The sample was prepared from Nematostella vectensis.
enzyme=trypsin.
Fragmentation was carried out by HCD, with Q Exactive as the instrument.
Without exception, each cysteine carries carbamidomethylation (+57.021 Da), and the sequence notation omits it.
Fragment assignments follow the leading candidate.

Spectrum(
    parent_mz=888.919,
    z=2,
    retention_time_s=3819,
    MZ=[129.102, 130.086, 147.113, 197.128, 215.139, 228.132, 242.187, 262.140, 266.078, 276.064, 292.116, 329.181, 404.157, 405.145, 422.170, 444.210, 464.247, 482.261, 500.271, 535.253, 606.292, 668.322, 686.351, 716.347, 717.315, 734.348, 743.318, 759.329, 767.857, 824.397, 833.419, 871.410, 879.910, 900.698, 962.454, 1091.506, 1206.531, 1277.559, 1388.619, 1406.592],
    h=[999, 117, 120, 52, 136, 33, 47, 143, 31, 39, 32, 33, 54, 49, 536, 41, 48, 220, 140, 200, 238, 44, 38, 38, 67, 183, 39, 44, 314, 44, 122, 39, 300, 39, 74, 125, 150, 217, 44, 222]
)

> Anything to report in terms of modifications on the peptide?
Nope.

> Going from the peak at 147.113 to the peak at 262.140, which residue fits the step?
For a gap of 115.027, the match is aspartate (D), with residue mass 115.027.

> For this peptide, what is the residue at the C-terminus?
Lysine, symbol K.

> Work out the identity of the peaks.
{"147.113": "y1", "262.140": "y2", "422.170": "y3", "535.253": "y4", "606.292": "y5", "734.348": "y6", "833.419": "y7", "962.454": "y8", "1091.506": "y9", "1206.531": "y10", "1277.559": "y11", "1406.592": "y12", "767.857": "y13++", "824.397": "y14++", "500.271": "b4", "129.102": "y1-H2O", "130.086": "y1-NH3", "404.157": "y3-H2O", "405.145": "y3-NH3", "716.347": "y6-H2O", "717.315": "y6-NH3", "482.261": "b4-H2O", "668.322": "b6-H2O", "215.139": "a2", "879.910": "p-H2O++", "228.132": "internal VQ", "242.187": "internal LK", "276.064": "internal CD", "329.181": "internal KEA", "444.210": "internal KEAD"}

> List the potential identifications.
ELKEADEEVQAICDK, 99%

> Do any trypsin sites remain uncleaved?
1, after K3.